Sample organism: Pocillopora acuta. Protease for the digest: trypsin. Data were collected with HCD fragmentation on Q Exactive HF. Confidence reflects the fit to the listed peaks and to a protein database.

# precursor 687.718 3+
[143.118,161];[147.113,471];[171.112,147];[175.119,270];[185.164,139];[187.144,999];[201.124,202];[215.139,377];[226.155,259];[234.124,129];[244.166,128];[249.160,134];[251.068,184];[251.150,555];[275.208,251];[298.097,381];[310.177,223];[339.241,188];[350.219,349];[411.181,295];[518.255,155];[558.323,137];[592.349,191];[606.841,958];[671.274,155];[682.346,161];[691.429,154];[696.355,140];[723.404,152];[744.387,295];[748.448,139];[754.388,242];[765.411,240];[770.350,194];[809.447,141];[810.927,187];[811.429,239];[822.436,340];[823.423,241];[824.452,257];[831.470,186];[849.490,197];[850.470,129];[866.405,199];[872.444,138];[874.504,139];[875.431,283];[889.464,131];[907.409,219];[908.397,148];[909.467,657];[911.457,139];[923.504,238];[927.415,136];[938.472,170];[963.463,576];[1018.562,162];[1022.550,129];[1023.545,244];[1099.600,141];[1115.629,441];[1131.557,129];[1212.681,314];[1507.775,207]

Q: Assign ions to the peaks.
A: 147.113 [y(1)], 275.208 [y(2)], 1018.562 [y(9)], 1115.629 [y(10)], 558.323 [y(10) 2+], 1212.681 [y(11)], 606.841 [y(11) 2+], 251.150 [b(2)], 350.219 [b(3)], 592.349 [b(5)], 748.448 [b(7)], 849.490 [b(8)], 831.470 [b(8)-H2O]

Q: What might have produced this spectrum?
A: LHVIEVGTPPTGNQPFVKK (prob. 0.99)

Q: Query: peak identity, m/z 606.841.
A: The signal at m/z 606.841 is annotated y(11) 2+: the last 11 residues (PPTGNQPFVKK), charge 2+.

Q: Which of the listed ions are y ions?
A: y1, y2, y9, y10 and y11.

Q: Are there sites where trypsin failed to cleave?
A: Missed after K18; count 1.